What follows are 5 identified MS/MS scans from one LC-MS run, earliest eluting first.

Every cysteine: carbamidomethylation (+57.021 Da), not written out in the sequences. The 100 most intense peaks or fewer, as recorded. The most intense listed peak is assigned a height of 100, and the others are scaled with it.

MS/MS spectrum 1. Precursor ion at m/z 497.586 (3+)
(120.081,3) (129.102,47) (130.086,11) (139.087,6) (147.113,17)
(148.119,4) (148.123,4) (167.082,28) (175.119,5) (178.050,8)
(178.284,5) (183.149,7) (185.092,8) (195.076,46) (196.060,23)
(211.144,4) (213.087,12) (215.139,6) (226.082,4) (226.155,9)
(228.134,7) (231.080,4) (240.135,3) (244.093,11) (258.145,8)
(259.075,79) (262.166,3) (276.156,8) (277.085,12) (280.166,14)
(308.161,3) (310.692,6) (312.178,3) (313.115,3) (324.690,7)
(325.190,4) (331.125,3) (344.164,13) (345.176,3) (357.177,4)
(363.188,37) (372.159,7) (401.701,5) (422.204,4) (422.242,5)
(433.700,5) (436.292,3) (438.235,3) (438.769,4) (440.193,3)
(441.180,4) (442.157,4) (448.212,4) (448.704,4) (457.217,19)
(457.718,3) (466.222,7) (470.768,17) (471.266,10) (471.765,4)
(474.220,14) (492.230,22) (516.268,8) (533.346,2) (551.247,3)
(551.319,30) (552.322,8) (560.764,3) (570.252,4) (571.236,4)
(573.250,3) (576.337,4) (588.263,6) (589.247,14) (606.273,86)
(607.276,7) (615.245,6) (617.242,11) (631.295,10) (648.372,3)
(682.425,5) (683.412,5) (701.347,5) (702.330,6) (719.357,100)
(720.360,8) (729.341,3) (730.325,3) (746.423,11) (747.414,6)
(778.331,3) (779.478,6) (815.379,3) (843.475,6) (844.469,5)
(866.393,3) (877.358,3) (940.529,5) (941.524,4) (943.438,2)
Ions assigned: 120.081 is imm F; 175.119 is y1+; 262.166 is b5-H2O++; 312.178 is y2+; 440.193 is y7++; 516.268 is y4+; 560.764 is y10++; 631.295 is y5+; 778.331 is y6+; 815.379 is y7-CH4SO+; 943.438 is y9-CH4SO+
Suggested sequence: LKELGATM[+15.9949]DGFHR (0.90)

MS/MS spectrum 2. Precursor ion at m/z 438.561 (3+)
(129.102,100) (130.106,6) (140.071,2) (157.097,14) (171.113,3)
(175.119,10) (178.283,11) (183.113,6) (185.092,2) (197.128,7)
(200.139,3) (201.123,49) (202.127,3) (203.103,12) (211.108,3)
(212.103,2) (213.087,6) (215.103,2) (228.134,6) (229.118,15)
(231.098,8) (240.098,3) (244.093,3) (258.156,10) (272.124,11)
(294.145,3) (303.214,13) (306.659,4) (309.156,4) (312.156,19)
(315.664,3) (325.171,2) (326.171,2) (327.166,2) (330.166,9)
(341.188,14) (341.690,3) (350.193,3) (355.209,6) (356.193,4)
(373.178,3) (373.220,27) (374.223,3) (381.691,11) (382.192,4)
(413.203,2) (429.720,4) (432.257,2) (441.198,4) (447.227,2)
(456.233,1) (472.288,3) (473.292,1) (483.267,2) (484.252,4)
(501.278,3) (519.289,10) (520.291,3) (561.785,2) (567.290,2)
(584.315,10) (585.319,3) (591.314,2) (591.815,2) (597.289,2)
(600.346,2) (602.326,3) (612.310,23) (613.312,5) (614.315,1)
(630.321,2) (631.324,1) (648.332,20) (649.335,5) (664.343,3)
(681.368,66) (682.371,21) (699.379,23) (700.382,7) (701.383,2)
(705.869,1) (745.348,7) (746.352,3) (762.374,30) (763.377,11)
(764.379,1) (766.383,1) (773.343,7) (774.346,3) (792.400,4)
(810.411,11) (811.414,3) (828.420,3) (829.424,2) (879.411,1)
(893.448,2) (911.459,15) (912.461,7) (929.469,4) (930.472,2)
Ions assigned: 129.102 is a2+; 130.106 is a2+ isotope; 157.097 is b2+; 175.119 is y1+; 201.123 is internal DL-CO; 202.127 is internal DL-CO isotope; 203.103 is internal TE-CO; 213.087 is internal TE-H2O; 215.103 is internal VD; 229.118 is internal DL; 231.098 is internal TE; 258.156 is y2-H2O+; 272.124 is b3+; 309.156 is internal PTQ-H2O; 312.156 is internal DLT-H2O; 327.166 is internal PTQ; 330.166 is internal DLT; 341.188 is y6-H2O++; 341.690 is y6-H2O++ isotope; 350.193 is y6++; 355.209 is y3-H2O+; 356.193 is y3-NH3+; 373.220 is y3+; 374.223 is y3+ isotope; 456.233 is y8-H2O++; 483.267 is y4-H2O+; 484.252 is y4-NH3+; 501.278 is y4+; 584.315 is y5-H2O+; 585.319 is y5-H2O+ isotope; 597.289 is b6-H2O+; 602.326 is y5+; 681.368 is y6-H2O+; 682.371 is y6-H2O+ isotope; 699.379 is y6+; 700.382 is y6+ isotope; 701.383 is y6+ 2nd isotope; 810.411 is y7-H2O+; 811.414 is y7-H2O+ isotope; 828.420 is y7+; 829.424 is y7+ isotope; 911.459 is y8-H2O+; 912.461 is y8-H2O+ isotope; 929.469 is y8+; 930.472 is y8+ isotope
Suggested sequence: GVDLTEPTQPTR (0.99)

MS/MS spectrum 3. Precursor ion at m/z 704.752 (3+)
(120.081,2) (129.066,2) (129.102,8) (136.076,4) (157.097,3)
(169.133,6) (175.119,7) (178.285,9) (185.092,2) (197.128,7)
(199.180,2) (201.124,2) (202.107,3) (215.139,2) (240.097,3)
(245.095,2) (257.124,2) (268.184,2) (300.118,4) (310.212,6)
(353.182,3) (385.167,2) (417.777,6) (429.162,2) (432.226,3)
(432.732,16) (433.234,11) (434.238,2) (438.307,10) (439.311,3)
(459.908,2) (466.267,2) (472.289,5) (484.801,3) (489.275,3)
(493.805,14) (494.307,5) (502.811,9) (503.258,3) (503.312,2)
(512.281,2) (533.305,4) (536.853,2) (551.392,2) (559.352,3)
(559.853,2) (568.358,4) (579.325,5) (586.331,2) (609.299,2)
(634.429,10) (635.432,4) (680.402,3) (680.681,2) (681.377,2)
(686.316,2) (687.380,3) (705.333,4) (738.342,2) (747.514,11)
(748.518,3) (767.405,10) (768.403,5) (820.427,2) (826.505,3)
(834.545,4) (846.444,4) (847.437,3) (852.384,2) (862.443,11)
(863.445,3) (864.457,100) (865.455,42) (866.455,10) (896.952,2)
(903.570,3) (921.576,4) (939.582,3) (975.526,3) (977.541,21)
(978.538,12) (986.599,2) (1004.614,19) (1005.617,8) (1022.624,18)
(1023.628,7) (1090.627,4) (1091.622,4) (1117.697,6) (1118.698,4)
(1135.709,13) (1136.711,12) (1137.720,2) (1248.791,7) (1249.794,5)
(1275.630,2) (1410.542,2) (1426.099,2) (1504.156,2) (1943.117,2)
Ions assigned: 136.076 is imm Y; 157.097 is internal PS-CO; 169.133 is internal PV-CO; 175.119 is y1+; 185.092 is internal PS; 197.128 is internal PV; 201.124 is internal LS; 215.139 is internal TI; 268.184 is b5++; 310.212 is internal PVI; 417.777 is b8++; 432.732 is y7++; 433.234 is y7++ isotope; 438.307 is b4+; 439.311 is b4+ isotope; 489.275 is y8++; 502.811 is b10-H2O++; 503.312 is b10-H2O++ isotope; 559.352 is b11-H2O++; 559.853 is b11-H2O++ isotope; 568.358 is b11++; 579.325 is y4+; 634.429 is b6+; 635.432 is b6+ isotope; 747.514 is b7+; 748.518 is b7+ isotope; 767.405 is y6+; 768.403 is y6+ isotope; 834.545 is b8+; 846.444 is y7-H2O+; 847.437 is y7-NH3+; 864.457 is y7+; 865.455 is y7+ isotope; 866.455 is y7+ 2nd isotope; 903.570 is b9-H2O+; 921.576 is b9+; 977.541 is y8+; 978.538 is y8+ isotope; 1004.614 is b10-H2O+; 1005.617 is b10-H2O+ isotope; 1022.624 is b10+; 1023.628 is b10+ isotope; 1090.627 is y9+; 1091.622 is y9+ isotope; 1117.697 is b11-H2O+; 1118.698 is b11-H2O+ isotope; 1135.709 is b11+; 1136.711 is b11+ isotope; 1137.720 is b11+ 2nd isotope; 1248.791 is b12+; 1249.794 is b12+ isotope
Suggested sequence: KPVIPVLSSTILPSTYQIR (0.99)

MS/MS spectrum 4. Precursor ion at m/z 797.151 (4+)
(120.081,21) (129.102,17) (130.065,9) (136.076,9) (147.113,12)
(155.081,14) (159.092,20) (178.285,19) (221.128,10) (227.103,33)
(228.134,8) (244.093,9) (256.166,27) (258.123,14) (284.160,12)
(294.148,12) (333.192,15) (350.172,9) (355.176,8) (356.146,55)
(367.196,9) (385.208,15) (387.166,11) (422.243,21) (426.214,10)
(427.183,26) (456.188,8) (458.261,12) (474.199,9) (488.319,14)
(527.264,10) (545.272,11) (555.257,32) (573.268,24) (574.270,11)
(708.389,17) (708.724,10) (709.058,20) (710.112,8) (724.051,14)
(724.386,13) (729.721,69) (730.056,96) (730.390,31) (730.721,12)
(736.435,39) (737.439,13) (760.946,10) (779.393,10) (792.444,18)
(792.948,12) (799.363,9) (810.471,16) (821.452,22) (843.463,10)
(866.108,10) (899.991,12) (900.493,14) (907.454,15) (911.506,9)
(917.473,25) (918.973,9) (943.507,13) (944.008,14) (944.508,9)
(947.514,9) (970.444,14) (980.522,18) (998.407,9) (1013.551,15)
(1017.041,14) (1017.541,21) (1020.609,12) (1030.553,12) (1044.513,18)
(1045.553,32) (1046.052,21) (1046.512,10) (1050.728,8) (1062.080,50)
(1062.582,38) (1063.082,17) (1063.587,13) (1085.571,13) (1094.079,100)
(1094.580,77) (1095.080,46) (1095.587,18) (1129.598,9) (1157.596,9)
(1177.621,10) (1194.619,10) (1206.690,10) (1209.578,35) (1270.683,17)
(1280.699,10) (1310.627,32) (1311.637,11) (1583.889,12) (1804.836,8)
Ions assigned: 120.081 is imm F; 129.102 is y1-H2O+; 147.113 is y1+; 159.092 is imm W; 258.123 is b2+; 284.160 is internal SVP; 294.148 is y2+; 356.146 is internal PEE; 387.166 is b3+; 422.243 is y3+; 427.183 is internal PEEA; 456.188 is b4-H2O+; 474.199 is b4+; 545.272 is a5+; 555.257 is b5-H2O+; 573.268 is b5+; 574.270 is b5+ isotope; 729.721 is y19+++; 730.056 is y19+++ isotope; 730.390 is y19+++ 2nd isotope; 730.721 is y19+++ 3rd isotope; 779.393 is y6+; 792.444 is y13++; 792.948 is y13++ isotope; 799.363 is b7+; 843.463 is y7-CH4SO+; 899.991 is y15++; 900.493 is y15++ isotope; 907.454 is y7+; 911.506 is y16-CH4SO++; 943.507 is y16++; 944.008 is y16++ isotope; 944.508 is y16++ 2nd isotope; 980.522 is y8-CH4SO+; 1013.551 is y18-CH4SO++; 1017.041 is y17++; 1017.541 is y17++ isotope; 1044.513 is y8+; 1045.553 is y18++; 1046.052 is y18++ isotope; 1062.080 is y19-CH4SO++; 1062.582 is y19-CH4SO++ isotope; 1063.082 is y19-CH4SO++ 2nd isotope; 1063.587 is y19-CH4SO++ 3rd isotope; 1085.571 is y19-NH3++; 1094.079 is y19++; 1094.580 is y19++ isotope; 1095.080 is y19++ 2nd isotope; 1095.587 is y19++ 3rd isotope; 1129.598 is y20++; 1157.596 is y9+; 1206.690 is y10-CH4SO+; 1270.683 is y10+; 1583.889 is y13+
Suggested sequence: WAESVPEEAPGFSNTSLIILHQLEDKM[+15.9949]K (0.99)

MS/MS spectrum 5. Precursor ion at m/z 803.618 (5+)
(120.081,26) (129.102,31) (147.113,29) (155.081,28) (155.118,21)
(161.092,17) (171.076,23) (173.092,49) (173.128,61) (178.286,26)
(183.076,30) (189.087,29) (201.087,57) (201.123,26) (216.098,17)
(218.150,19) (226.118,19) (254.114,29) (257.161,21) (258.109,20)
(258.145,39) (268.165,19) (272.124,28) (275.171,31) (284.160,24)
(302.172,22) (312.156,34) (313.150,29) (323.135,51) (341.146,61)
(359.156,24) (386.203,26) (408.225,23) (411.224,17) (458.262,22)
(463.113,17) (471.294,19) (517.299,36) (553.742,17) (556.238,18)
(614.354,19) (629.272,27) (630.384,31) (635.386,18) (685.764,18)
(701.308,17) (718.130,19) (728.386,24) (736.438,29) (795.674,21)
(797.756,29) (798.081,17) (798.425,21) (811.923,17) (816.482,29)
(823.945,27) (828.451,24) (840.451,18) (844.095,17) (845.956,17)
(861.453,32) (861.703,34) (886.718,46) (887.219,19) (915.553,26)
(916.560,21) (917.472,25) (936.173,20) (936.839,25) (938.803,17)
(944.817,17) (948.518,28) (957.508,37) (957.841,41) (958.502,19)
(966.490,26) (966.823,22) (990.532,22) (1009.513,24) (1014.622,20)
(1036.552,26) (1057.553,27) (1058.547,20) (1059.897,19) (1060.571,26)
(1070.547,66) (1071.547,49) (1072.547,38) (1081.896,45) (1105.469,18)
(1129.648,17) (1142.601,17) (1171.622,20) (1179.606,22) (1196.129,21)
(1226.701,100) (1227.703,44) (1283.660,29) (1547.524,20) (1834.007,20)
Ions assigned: 129.102 is y1-H2O+; 147.113 is y1+; 173.092 is a2+; 183.076 is b2-H2O+; 201.087 is b2+; 254.114 is b3-H2O+; 257.161 is y2-H2O+; 258.145 is y2-NH3+; 272.124 is b3+; 275.171 is y2+; 284.160 is internal SLT-H2O; 302.172 is internal SLT; 312.156 is internal PDV; 341.146 is b4-H2O+; 359.156 is b4+; 386.203 is y3-H2O+; 411.224 is internal PDVV; 517.299 is y4+; 630.384 is y5+; 816.482 is y7+; 915.553 is y8+; 916.560 is y8+ isotope; 948.518 is y17++; 1014.622 is y9+; 1057.553 is y28+++; 1129.648 is y10+; 1226.701 is y11+; 1227.703 is y11+ isotope
Suggested sequence: EAASLTSLADSVHLQTPLHM[+15.9949]AIAYNHPDVVSVILEQK (0.90)

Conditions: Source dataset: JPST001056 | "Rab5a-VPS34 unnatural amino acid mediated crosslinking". The sample was taken from Homo sapiens. Peptides were generated by digestion with trypsin. Acquired on Orbitrap Fusion Lumos.